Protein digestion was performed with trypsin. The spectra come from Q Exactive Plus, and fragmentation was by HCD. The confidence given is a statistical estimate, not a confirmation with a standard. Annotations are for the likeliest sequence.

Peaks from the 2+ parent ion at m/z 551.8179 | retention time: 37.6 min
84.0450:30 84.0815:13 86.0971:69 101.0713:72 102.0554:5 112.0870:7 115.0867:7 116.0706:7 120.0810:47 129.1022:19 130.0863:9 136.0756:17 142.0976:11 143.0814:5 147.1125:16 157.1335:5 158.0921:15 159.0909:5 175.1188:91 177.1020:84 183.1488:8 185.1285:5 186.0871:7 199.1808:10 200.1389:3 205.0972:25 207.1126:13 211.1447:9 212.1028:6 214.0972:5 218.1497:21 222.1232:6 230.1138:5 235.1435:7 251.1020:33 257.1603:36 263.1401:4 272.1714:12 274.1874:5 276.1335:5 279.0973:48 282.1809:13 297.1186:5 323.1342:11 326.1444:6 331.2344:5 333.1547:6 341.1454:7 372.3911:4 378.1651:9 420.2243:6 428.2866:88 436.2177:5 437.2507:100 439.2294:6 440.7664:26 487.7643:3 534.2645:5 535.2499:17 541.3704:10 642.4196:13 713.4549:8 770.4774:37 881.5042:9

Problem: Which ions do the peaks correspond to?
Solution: 147.1125 = y1 +K | 218.1497 = y2 +A | 331.2344 = y3 +L | 428.2866 = y4 +P | 541.3704 = y5 +L | 642.4196 = y6 +T | 713.4549 = y7 +A | 770.4774 = y8 +G | 205.0972 = b2 +GF | 333.1547 = b3 +Q | 129.1022 = y1-18 | 130.0863 = y1-17 | 200.1389 = y2-18 | 881.5042 = y9-17 | 440.7664 = y9-18^2 | 177.1020 = a2 | 212.1028 = int. GAT-18 | 230.1138 = int. GAT | 282.1809 = int. PLA | 84.0450 = immonium Q-17 | 84.0815 = immonium K-17 | 86.0971 = immonium L/I | 101.0713 = immonium Q | 120.0810 = immonium F

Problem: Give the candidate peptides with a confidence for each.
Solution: GFQGATLPLAK
Chance of being right: 99%
Close rivals: nothing close